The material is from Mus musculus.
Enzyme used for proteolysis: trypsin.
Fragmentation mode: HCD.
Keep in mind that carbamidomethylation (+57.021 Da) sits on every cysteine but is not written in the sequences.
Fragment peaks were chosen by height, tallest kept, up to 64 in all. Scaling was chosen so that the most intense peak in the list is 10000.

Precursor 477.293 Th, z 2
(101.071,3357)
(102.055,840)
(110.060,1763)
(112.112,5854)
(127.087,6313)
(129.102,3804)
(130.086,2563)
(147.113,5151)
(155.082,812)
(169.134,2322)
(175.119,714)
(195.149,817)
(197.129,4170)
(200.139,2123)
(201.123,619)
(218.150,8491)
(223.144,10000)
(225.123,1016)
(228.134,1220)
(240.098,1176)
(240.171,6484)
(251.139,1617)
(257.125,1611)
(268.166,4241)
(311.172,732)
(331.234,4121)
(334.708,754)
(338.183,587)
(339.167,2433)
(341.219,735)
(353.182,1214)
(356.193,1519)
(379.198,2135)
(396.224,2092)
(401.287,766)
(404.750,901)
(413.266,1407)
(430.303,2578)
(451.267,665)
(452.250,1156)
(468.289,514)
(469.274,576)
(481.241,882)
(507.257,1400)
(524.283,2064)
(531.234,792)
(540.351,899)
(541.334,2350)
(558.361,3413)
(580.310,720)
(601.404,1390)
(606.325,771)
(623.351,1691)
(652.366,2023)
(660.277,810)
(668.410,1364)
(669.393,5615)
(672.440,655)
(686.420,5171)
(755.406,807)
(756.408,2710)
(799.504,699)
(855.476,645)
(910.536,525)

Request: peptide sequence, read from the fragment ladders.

Charge 2+ and m/z 477.293 put the neutral mass of the precursor at 952.571 Da.

Beginning at water plus a proton (19.018), read the y ions from the C-terminus:
y1 147.113: +128.095 = K
y2 218.150: +71.037 = A
y3 331.234: +113.084 = L/I
y4 430.303: +99.069 = V
y5 558.361: +128.058 = Q
y6 686.420: +128.059 = Q
y7 799.504: +113.084 = L/I
From the last y ion to the intact peptide (MH+): 154.07 = possibly G + P (order not shown)

For the b series, read from the N-terminus and start from a proton (1.007):
b? 155.082: +154.075 = possibly G + P (order not shown)
b? 268.166: +113.084 = L/I
b? 396.224: +128.058 = Q
b? 524.283: +128.059 = Q
b? 623.351: +99.068 = V
Spacing between the final b ion and MH+ minus water: 312.22 = tentatively R + R

These singly charged ions give only part of the sequence: (154.075 Da)LQQVLAK. L = Leu or Ile.

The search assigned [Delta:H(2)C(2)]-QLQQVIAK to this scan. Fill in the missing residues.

154.075 Da is [Delta:H(2)C(2)]-Q, whose residues add up to 154.074.
Its calculated mass is 952.571 Da, and the precursor gives 952.571.

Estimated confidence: 0.90
Marked peaks:
ion	m/z
imm(Q)	101.071
a1	127.087
y1-18	129.102
y1-17	130.086
y1	147.113
b1	155.082
y2-18	200.139
y2-17	201.123
y2	218.150
int(QV)	228.134
a2	240.171
b2-17	251.139
int(QQ)	257.125
b2	268.166
y3	331.234
int(QVI)	341.219
int(QQV)	356.193
b3-17	379.198
b3	396.224
y4	430.303
precursor-18^2	468.289
int(LQQV)	469.274
b4-17	507.257
b4	524.283
y5-17	541.334
y5	558.361
b5-17	606.325
b5	623.351
y6-17	669.393
y6	686.420
y7	799.504